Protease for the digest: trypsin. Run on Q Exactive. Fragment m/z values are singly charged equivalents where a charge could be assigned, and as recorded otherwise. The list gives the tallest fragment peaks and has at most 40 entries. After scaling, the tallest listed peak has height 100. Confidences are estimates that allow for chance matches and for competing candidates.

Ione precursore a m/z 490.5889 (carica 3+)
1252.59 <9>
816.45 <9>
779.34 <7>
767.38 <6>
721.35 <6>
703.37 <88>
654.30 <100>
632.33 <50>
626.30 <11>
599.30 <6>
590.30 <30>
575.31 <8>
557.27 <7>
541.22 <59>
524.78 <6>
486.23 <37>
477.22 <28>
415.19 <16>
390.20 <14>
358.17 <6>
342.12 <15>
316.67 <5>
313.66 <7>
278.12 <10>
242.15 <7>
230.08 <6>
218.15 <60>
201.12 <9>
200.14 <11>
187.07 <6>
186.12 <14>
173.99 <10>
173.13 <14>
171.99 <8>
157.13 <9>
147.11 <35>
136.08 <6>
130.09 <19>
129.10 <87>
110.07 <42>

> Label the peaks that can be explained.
[(654.30, "b7"), (703.37, "y8"), (129.10, "y1-H2O"), (218.15, "y2"), (541.22, "b6"), (632.33, "y7"), (110.07, "Imm-H"), (147.11, "y1"), (590.30, "b7-CH4SO"), (477.22, "b6-CH4SO"), (130.09, "y1-NH3"), (342.12, "b3"), (390.20, "y4"), (186.12, "int GK"), (626.30, "a7"), (200.14, "y2-H2O"), (278.12, "b3-CH4SO"), (816.45, "y9"), (1252.59, "b14"), (201.12, "y2-NH3"), (575.31, "y6"), (242.15, "int GAI"), (358.17, "int GKGD"), (767.38, "b8"), (187.07, "int DA"), (316.67, "y7(2+)")]

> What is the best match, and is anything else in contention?
M[Oxidation]GHAGAIIAGGKGDAK
ID confidence: near certain

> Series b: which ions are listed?
b3, b6, b7, b8 and b14.